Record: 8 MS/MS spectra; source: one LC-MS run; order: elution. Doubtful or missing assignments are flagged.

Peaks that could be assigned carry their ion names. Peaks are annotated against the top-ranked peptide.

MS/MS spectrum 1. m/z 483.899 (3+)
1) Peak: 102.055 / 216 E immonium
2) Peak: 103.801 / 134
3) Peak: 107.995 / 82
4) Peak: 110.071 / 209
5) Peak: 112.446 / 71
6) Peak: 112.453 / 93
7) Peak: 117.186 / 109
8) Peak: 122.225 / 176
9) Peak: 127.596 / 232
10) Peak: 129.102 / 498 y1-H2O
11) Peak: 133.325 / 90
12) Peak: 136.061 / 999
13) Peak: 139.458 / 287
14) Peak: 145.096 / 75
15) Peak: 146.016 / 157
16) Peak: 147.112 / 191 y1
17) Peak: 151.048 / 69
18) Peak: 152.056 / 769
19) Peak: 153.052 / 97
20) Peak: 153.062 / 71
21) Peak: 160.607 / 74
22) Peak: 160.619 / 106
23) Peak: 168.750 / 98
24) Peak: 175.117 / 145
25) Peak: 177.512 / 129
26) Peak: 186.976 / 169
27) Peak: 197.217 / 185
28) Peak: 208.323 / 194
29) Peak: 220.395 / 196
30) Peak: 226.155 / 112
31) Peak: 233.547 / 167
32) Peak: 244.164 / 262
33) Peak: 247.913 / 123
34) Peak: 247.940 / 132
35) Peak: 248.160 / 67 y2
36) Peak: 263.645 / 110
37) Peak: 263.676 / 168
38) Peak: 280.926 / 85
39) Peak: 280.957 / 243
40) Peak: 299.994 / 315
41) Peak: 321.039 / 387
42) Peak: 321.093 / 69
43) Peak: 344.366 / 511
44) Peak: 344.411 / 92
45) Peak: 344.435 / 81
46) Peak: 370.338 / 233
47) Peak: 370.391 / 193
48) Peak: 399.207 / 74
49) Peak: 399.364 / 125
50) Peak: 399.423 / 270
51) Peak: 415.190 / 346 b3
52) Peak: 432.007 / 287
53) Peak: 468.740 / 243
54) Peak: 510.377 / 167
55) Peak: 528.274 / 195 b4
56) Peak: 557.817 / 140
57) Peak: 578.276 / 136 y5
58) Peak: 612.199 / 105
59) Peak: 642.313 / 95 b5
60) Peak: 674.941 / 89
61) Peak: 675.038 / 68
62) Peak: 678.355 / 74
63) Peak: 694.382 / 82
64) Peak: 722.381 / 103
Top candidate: REELNETNSETK (confidence 85%)

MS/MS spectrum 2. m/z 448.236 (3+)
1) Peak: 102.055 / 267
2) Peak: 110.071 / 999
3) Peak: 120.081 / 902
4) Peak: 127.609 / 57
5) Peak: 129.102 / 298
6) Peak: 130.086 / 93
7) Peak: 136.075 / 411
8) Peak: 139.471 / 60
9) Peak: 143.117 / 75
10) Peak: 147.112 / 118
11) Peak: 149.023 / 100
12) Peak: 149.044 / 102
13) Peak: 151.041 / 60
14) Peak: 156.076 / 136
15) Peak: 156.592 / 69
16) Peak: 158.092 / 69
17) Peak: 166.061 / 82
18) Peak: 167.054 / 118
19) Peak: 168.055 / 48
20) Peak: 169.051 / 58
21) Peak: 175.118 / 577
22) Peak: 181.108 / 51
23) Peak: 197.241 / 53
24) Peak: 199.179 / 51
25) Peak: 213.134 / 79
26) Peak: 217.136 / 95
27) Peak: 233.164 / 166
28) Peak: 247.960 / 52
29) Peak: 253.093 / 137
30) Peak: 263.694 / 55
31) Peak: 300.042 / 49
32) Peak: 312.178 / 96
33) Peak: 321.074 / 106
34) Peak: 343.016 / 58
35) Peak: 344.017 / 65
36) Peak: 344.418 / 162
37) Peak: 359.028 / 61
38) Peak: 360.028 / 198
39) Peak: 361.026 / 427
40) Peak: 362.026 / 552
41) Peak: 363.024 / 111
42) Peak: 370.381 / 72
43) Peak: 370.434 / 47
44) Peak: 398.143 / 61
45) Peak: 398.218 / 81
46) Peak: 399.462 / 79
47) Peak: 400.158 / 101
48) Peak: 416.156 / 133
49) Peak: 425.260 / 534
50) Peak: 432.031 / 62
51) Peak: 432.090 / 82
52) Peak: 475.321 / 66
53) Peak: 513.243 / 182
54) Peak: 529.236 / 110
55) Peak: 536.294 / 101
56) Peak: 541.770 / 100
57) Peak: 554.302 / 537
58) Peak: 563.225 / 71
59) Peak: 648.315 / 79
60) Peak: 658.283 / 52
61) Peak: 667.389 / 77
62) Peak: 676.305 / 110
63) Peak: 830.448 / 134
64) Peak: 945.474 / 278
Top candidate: unassigned

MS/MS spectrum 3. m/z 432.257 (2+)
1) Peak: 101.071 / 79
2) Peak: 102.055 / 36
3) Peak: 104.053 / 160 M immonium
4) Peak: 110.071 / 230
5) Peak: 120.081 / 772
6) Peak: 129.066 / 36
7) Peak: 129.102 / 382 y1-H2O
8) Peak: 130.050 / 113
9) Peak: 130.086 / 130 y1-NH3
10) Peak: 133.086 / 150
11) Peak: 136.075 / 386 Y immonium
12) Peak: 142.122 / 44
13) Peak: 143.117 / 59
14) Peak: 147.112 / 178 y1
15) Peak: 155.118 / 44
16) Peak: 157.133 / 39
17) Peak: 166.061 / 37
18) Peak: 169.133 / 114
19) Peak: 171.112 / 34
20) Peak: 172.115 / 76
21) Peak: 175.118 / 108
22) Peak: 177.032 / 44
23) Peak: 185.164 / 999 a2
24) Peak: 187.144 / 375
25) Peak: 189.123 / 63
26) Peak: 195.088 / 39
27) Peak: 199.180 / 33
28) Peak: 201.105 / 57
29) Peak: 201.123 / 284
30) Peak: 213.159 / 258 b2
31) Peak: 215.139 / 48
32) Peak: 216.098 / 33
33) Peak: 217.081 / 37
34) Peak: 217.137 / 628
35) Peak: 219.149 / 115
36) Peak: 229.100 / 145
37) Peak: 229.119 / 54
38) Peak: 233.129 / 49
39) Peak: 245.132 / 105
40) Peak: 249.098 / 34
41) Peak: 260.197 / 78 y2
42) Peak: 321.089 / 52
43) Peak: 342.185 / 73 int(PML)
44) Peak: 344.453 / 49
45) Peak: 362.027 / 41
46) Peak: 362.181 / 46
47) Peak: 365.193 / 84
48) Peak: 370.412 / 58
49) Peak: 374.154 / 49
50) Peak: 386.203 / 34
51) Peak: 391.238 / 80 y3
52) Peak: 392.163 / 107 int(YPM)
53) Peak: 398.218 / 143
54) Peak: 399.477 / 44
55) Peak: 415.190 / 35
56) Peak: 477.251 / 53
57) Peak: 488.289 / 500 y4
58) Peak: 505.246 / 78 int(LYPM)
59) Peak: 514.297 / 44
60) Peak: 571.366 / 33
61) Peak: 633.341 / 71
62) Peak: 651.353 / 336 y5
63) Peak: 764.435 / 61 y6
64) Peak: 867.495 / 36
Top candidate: VLYPMLK (confidence 99%)

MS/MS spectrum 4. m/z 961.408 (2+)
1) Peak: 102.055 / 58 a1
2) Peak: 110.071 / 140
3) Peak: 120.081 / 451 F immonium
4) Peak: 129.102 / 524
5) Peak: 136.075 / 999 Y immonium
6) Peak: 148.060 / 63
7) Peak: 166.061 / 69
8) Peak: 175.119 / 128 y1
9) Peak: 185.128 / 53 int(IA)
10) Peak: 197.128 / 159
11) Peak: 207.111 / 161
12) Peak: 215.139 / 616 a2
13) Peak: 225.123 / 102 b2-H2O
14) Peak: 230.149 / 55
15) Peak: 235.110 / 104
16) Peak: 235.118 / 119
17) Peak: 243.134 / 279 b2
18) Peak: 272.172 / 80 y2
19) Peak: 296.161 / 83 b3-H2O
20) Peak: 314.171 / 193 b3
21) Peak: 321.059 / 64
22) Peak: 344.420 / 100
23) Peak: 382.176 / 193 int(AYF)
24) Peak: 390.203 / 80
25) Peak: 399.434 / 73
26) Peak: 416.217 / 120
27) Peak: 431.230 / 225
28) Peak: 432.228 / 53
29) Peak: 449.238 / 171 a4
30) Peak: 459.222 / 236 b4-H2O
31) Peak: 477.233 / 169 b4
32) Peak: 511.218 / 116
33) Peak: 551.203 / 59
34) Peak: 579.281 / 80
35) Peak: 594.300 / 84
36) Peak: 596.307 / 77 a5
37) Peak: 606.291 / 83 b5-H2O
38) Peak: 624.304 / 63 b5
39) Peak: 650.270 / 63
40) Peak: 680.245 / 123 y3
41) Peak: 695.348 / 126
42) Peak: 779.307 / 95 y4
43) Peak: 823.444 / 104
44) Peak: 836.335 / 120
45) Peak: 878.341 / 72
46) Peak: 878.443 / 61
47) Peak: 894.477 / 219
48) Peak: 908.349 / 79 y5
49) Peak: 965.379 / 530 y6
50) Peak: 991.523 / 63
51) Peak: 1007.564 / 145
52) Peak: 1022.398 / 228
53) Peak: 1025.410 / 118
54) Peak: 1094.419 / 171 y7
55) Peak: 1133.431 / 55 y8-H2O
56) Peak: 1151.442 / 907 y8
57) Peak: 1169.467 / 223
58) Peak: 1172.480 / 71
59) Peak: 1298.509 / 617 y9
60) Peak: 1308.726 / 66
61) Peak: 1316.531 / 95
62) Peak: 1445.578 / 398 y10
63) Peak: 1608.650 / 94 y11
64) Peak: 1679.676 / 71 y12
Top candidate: EIAYFFGEGEVC[Glutathione]PR (confidence 90%)

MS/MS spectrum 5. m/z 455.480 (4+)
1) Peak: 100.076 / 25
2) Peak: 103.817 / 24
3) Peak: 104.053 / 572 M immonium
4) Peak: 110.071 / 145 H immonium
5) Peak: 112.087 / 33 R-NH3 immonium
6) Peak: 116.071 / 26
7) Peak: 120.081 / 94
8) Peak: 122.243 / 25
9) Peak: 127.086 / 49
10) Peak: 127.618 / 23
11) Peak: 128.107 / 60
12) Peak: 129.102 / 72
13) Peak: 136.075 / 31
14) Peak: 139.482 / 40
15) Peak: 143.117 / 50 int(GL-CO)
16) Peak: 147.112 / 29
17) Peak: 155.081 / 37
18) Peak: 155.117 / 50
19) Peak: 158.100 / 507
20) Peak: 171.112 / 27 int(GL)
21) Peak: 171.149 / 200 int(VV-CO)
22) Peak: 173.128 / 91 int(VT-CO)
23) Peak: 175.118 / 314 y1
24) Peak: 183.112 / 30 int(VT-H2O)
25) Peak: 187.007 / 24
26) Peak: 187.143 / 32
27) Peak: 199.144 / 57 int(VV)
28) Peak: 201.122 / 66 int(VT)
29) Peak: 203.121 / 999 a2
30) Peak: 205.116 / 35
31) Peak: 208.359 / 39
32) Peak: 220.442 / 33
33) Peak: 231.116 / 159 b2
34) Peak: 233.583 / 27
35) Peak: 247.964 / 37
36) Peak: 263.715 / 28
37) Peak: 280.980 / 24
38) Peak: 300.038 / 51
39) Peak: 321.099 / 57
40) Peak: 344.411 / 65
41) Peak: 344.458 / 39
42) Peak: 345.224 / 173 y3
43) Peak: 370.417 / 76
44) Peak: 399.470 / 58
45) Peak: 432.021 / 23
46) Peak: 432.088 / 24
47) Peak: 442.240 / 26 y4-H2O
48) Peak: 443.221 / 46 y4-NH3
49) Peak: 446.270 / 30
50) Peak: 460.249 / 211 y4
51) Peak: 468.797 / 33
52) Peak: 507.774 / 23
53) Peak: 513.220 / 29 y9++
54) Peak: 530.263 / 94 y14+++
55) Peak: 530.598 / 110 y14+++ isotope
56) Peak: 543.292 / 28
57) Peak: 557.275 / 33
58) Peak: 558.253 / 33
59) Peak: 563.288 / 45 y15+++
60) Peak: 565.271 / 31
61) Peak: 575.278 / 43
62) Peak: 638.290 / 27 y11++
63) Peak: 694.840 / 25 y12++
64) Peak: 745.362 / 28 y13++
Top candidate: MVVTLIHPIAMDDGLR with a calcium ion in place of two protons (+37.947 Da) (unlocalised) (confidence 90%)

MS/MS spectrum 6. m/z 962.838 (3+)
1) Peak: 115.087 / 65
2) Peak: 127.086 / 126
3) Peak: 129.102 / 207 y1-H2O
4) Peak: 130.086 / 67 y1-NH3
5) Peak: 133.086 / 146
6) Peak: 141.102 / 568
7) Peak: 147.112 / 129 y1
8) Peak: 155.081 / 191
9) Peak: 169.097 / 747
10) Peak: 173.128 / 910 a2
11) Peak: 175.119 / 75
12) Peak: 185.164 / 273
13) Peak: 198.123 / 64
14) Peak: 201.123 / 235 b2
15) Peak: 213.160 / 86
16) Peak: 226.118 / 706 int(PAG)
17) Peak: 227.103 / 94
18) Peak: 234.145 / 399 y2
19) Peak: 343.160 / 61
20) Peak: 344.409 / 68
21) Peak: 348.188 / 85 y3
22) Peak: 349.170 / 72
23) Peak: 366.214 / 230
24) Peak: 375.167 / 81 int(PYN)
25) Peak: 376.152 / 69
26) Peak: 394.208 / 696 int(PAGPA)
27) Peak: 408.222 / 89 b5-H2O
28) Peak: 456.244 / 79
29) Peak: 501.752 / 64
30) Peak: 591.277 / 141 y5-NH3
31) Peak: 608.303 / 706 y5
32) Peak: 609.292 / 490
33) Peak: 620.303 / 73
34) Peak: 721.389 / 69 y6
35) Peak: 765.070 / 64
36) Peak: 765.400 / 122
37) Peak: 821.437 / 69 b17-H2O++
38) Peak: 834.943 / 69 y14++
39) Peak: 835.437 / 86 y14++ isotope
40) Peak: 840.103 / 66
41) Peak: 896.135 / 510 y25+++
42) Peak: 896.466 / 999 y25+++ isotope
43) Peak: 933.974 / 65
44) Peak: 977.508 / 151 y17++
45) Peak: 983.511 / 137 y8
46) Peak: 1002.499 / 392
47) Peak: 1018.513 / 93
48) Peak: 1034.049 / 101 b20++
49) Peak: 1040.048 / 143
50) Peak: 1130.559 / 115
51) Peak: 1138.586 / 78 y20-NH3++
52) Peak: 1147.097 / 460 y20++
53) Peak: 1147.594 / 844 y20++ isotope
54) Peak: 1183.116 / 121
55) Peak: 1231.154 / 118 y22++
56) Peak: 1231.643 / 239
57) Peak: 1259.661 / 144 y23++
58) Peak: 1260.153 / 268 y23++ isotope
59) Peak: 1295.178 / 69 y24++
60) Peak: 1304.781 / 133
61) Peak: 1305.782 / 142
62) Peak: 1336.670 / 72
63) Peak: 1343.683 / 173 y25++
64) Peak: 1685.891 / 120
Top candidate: SIPAGPAPELGLDTSRPIMYVLPYNSK (confidence 75%)

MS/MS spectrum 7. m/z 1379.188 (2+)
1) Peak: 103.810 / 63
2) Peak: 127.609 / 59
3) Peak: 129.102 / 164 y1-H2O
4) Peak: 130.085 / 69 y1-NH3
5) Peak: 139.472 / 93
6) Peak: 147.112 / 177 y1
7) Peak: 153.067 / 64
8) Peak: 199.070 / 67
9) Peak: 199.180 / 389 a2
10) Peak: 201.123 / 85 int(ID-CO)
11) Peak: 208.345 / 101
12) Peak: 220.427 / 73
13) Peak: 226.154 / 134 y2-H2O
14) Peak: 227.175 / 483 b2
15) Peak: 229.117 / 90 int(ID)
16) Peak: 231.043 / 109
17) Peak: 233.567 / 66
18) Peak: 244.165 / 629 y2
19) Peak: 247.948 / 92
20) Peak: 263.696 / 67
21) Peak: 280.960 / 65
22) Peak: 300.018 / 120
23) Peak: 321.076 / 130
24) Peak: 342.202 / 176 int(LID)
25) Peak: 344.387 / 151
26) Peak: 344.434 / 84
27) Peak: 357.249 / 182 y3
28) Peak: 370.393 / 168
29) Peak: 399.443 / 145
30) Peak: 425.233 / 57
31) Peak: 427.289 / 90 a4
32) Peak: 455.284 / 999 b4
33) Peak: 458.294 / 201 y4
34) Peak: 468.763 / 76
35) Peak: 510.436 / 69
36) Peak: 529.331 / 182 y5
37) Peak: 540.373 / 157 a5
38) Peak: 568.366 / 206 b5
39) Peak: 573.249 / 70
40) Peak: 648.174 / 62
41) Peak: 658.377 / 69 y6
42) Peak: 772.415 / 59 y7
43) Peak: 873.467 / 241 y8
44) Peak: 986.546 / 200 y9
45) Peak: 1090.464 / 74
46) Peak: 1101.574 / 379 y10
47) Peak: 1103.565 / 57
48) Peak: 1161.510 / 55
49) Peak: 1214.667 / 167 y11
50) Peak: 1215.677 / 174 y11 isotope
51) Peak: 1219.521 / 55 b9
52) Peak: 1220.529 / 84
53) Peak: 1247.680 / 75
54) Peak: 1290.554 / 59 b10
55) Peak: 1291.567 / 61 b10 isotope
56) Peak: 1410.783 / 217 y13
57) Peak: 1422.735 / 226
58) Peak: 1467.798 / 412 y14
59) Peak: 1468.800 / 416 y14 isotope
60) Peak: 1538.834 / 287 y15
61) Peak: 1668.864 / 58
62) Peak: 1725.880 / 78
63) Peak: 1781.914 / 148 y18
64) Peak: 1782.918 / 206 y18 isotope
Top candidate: LLIDIC[Glutathione]GGEAGPVIDITNEATLPK (confidence 90%)

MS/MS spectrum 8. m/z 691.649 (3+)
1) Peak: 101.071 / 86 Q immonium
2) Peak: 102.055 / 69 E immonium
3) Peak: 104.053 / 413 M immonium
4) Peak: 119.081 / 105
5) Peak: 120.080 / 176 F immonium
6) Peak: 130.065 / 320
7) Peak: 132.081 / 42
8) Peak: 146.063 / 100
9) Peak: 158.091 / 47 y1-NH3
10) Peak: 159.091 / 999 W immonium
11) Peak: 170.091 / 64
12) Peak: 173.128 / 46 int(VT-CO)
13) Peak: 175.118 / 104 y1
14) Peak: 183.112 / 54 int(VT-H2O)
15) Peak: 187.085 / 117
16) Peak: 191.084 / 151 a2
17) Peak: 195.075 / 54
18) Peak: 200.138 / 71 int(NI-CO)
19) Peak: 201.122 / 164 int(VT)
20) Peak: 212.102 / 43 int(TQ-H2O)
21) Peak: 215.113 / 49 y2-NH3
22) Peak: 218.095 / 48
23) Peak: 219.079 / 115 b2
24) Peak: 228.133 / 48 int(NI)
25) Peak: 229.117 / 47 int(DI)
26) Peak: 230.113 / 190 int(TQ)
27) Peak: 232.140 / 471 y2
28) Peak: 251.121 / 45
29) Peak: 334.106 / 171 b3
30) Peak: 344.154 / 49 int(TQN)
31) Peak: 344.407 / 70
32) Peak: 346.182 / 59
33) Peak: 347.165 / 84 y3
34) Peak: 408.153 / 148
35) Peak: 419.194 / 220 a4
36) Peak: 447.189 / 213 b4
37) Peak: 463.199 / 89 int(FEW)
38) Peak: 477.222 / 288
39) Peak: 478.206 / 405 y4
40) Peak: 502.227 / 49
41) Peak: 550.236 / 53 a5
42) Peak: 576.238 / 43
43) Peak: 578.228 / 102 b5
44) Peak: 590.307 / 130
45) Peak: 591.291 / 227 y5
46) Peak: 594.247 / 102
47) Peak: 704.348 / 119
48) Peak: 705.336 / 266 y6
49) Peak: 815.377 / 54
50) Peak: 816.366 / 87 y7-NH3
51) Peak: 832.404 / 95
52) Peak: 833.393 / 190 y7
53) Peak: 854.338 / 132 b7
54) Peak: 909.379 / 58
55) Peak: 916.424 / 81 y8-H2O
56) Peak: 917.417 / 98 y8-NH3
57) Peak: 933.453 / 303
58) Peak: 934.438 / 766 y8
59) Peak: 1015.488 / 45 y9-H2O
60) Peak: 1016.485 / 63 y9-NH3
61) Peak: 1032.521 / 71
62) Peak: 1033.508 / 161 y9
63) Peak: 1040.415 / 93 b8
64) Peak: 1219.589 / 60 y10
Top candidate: MSDIMFEWVTQNIMN[Deamidated]GR (confidence 95%)

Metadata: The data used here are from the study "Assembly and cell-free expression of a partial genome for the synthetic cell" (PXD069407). A multicistronic plasmid carrying several genes relevant to a synthetic cell, forming a partial minimal genome, was expressed in the recombinant PURE cell-free system. Sample details: material: cell-free expression reaction (PURE system); time: 16 h at 37 °C; extract: tryptic digest. Digestion protease: trypsin. The peptides were measured on Q Exactive.